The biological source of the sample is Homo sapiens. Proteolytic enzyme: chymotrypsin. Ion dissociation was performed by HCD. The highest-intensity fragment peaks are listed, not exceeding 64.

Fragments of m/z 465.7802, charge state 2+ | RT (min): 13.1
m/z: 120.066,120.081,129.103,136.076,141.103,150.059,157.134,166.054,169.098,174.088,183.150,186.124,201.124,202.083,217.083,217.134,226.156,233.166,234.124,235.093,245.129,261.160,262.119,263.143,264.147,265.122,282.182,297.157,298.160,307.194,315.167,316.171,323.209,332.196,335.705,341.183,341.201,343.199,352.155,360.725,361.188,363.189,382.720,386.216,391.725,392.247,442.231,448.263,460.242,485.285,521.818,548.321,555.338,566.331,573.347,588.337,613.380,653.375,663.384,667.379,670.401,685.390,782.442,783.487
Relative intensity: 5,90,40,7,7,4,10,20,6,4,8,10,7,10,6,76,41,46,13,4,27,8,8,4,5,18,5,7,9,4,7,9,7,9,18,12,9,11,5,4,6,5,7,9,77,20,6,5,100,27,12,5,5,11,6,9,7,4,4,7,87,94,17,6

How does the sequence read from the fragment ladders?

The precursor is at m/z 465.7802, its charge is 2+, and its neutral mass is 929.546 Da.

y ladder from the C-terminus, baseline water + proton = 19.018:
y(n) 386.216: +367.198 = a gap (residues unknown)
y(n) 485.285: +99.069 = V
y(n) 613.380: +128.095 = K
y(n) 670.401: +57.021 = G
y(n) 783.487: +113.086 = L/I
Step from the last y ion to MH+: 147.07 = F

These steps get as far as FLGKV[367.198], leaving the gaps open. Each L may be isoleucine.

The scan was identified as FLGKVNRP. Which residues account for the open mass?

367.198 = NRP (calculated 367.197)
Its calculated mass is 929.545 Da, and the precursor gives 929.546.

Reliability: 99%
Matched peaks: y3 at 386.216, y4 at 485.285, y5 at 613.380, y5++ at 307.194, y6 at 670.401, y6++ at 335.705, y7 at 783.487, y7++ at 392.247, b2 at 261.160, y6-NH3 at 653.375, a2 at 233.166, imm(F) at 120.081